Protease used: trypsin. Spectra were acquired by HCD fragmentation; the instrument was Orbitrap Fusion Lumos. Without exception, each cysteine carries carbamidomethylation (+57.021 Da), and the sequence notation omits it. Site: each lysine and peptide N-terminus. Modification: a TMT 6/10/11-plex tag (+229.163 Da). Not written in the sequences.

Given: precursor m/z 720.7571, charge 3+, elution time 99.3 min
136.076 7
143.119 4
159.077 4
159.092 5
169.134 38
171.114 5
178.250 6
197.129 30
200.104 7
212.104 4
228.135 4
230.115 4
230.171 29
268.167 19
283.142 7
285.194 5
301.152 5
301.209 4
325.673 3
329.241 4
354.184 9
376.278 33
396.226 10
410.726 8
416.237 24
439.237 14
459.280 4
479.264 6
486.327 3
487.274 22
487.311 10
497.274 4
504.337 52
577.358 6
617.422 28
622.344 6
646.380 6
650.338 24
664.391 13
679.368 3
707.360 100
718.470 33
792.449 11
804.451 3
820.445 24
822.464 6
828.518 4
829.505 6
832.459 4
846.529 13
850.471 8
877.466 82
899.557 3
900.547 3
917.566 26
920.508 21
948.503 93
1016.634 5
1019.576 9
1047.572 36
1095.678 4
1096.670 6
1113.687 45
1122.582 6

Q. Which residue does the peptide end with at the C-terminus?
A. Lysine [K].

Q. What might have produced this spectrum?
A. ADAYGLGAVPVAQTLQK (0.99)

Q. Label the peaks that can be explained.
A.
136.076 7 imm Y
143.119 4 GL-CO internal
159.077 4 ?
159.092 5 ?
169.134 38 VP-CO internal
171.114 5 GL internal
178.250 6 ?
197.129 30 VP internal
200.104 7 AQ internal
212.104 4 QT-H2O internal
228.135 4 GLG internal
230.115 4 QT internal
230.171 29 cleaved tag
268.167 19 AVP internal
283.142 7 AQT-H2O internal
285.194 5 ?
301.152 5 AQT internal
301.209 4 b1
325.673 3 ?
329.241 4 ?
354.184 9 ?
376.278 33 y1
396.226 10 PVAQ internal
410.726 8 ?
416.237 24 b2
439.237 14 ?
459.280 4 ?
479.264 6 ?
486.327 3 y2-H2O
487.274 22 b3
487.311 10 y2-NH3
497.274 4 PVAQT internal
504.337 52 y2
577.358 6 ?
617.422 28 y3
622.344 6 a4
646.380 6 ?
650.338 24 b4
664.391 13 ?
679.368 3 a5
707.360 100 b5
718.470 33 y4
792.449 11 a6
804.451 3 ?
820.445 24 b6
822.464 6 ?
828.518 4 y5-H2O
829.505 6 y5-NH3
832.459 4 ?
846.529 13 y5
850.471 8 ?
877.466 82 b7
899.557 3 y6-H2O
900.547 3 y6-NH3
917.566 26 y6
920.508 21 a8
948.503 93 b8
1016.634 5 y7
1019.576 9 a9
1047.572 36 b9
1095.678 4 y8-H2O
1096.670 6 y8-NH3
1113.687 45 y8
1122.582 6 ?

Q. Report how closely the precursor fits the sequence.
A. The deviation from the calculated m/z of 720.7525 is +6.4 ppm.